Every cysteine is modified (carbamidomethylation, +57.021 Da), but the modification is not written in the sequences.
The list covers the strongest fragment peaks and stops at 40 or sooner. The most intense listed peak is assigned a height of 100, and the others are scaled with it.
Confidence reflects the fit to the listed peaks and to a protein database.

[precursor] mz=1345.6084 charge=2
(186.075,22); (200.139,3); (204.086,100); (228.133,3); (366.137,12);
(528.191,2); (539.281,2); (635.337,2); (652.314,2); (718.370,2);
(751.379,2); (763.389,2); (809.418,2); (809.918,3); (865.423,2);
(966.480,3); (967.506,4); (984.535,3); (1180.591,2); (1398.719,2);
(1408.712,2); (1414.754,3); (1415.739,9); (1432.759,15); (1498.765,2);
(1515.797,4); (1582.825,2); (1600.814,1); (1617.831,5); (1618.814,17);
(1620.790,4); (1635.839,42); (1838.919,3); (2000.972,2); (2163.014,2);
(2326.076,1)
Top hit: QVVETLTNVN(HexNAc3Hex4)STK
Posterior probability: 90%
Modified residues: an N-glycan of composition HexNAc3Hex4 on N10; Molecular formula: C108H184N20O58; Theoretical neutral mass: 2689.2063 Da; Intensity explained: 76%; Bonds covered: 3 of 12; Species: Phaeodactylum tricornutum; Observed mass: 2689.202 Da
Interpreted peaks: 186.08 = HexNAc-H2O, 200.14 = a2, 204.09 = HexNAc, 228.13 = b2, 366.14 = HexHexNAc, 528.19 = Hex2HexNAc, 539.28 = b5-H2O, 763.39 = y7, 967.51 = b9-NH3, 984.54 = b9, 1432.76 = Y0, 1635.84 = Y1, 1838.92 = Y2, 2000.97 = Y3, 2163.01 = Y4

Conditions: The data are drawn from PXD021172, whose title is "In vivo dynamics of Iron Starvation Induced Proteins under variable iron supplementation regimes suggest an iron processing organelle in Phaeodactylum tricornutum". The sample derives from Phaeodactylum tricornutum. Enzyme used for proteolysis: trypsin. Acquisition was done on Q Exactive Plus.